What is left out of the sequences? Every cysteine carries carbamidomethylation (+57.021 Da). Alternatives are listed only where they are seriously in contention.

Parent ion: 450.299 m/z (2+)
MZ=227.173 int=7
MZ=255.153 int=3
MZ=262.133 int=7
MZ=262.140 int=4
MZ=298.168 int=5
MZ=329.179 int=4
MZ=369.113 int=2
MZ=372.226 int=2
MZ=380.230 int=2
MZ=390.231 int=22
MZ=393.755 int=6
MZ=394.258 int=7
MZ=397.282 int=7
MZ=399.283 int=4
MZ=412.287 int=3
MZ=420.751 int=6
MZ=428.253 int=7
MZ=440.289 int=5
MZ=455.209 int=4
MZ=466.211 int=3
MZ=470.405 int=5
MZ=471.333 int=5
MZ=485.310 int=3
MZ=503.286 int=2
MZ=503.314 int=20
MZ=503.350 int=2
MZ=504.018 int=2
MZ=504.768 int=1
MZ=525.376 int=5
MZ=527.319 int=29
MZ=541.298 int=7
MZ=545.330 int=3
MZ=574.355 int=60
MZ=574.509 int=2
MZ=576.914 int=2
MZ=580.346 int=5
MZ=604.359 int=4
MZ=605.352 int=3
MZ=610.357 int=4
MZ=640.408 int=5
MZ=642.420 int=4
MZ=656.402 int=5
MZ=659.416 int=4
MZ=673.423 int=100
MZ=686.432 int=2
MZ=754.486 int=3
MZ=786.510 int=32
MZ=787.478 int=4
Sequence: LLVALKDK, probability 99%
Mods: none
Elemental formula: C42H78N10O11
Calculated mass: 898.5852 Da
Matched intensity: 63%
Bonds covered: 6 of 7
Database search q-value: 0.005
Neutral mass: 898.583 Da
Fragment assignments: b2 227.173, y2 262.140, y3-H2O 372.226, y3 390.231, y7++ 393.755, b4 397.282, int(ALKD) 428.253, y4-H2O 485.310, y4 503.314, y5 574.355, y6-NH3 656.402, y6 673.423, y7 786.510

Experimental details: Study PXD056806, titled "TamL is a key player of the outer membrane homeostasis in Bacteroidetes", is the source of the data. The sample derives from Flavobacterium johnsoniae. Conditions of this sample: medium: CYE medium. Protein digestion was performed with trypsin. These spectra were measured on timsTOF Pro.